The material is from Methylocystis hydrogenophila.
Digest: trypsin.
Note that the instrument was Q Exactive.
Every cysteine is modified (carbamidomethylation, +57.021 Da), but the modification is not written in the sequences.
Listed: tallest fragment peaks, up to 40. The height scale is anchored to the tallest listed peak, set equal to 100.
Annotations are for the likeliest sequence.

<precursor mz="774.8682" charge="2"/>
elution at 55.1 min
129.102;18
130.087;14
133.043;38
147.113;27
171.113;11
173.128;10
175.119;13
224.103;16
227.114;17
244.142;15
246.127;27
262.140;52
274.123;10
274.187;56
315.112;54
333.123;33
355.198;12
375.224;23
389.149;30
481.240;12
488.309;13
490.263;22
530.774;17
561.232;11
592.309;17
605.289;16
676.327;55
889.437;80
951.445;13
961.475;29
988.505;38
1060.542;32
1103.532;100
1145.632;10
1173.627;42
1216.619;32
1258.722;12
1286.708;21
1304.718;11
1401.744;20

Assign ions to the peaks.
175.119	y1 +R
274.187	y2 +V
490.263	y4 +TD
605.289	y5 +D
676.327	y6 +A
889.437	y8 +NV
988.505	y9 +V
1103.532	y10 +D
1216.619	y11 +I
333.123	b3 +ATC
561.232	b5 +ID
315.112	b3-18
171.113	int. VA
246.127	int. CI-28
274.123	int. CI
389.149	int. CID
133.043	immonium C(cam)

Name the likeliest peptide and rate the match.
ATCIDVNVADTDVR
Match probability: 0.99

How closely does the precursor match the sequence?
Theoretical m/z = 774.8698, thus error = -2.0 ppm.

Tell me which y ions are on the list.
y1, y2, y4, y5, y6, y8, y9, y10 and y11.

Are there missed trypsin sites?
There are none.